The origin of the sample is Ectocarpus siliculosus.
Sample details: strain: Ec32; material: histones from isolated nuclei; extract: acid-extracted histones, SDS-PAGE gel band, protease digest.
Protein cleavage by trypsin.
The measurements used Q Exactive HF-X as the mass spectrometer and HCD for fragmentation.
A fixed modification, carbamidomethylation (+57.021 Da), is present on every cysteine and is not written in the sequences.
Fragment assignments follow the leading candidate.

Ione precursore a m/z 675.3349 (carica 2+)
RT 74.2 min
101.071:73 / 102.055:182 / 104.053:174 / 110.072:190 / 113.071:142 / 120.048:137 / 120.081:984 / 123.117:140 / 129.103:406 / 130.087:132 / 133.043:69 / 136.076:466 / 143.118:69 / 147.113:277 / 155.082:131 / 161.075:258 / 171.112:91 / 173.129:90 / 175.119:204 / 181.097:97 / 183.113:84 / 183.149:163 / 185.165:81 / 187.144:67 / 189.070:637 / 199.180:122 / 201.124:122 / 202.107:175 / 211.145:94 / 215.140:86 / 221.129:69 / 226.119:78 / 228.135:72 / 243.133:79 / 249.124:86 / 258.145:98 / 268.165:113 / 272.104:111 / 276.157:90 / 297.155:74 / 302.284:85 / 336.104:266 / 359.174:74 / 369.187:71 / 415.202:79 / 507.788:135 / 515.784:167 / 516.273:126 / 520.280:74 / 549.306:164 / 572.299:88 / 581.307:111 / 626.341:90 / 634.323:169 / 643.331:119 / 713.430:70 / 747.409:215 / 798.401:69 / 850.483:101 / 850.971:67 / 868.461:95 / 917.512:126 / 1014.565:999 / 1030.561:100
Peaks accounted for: {"147.11": "y1", "276.16": "y2", "520.28": "y4", "634.32": "y5", "747.41": "y6", "917.51": "y8", "1014.57": "y9", "507.79": "y9(2+)", "581.31": "y10(2+)", "189.07": "b2", "336.10": "b3", "129.10": "y1-H2O", "130.09": "y1-NH3", "258.15": "y2-H2O", "549.31": "y10-CH4SO(2+)", "572.30": "y10-H2O(2+)", "161.08": "a2", "268.17": "PGI internal", "359.17": "LNM internal", "415.20": "M(ox)PGI internal", "102.06": "immonium E", "104.05": "immonium M"}
Peptide: GMM(ox)PGILNMLEK, 0.99
Mods: oxidation on M3 | Monoisotopic mass: 1348.6553 Da | Share of listed intensity explained: 46% | Bonds covered: 8 of 11 | Protein match: ferredoxin--NADP(+) reductase (Esi_0112_0005, D8LCX8) | Protein positions: 347-358 | Species: Ectocarpus siliculosus